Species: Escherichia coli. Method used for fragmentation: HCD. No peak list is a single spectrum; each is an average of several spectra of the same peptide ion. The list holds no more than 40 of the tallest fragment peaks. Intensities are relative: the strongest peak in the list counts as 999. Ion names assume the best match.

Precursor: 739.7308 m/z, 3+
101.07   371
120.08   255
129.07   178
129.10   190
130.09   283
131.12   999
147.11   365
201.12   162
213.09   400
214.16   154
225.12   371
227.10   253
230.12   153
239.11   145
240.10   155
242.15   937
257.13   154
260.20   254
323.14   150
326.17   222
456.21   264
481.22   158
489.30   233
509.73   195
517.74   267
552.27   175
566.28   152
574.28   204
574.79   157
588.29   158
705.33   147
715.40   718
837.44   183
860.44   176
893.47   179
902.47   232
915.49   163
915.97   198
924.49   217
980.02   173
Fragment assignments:
147.11 → y1+
260.20 → y2+
489.30 → y4+
715.40 → y6+
924.49 → y16++
242.15 → b2+
129.10 → y1-H2O+
130.09 → y1-NH3+
915.49 → y16-H2O++
915.97 → y16-NH3++
980.02 → y17-NH3++
225.12 → b2-NH3+
214.16 → a2+
456.21 → PETQ internal
101.07 → Q immonium
Likeliest peptide: LQQPDIVETLITLPETQLK with a potassium ion in place of a proton (+37.956 Da) (unlocalised), 0.90
Source protein: PTS system galactitol-specific EIIA component (gatA, P69828)
Residues: 120-138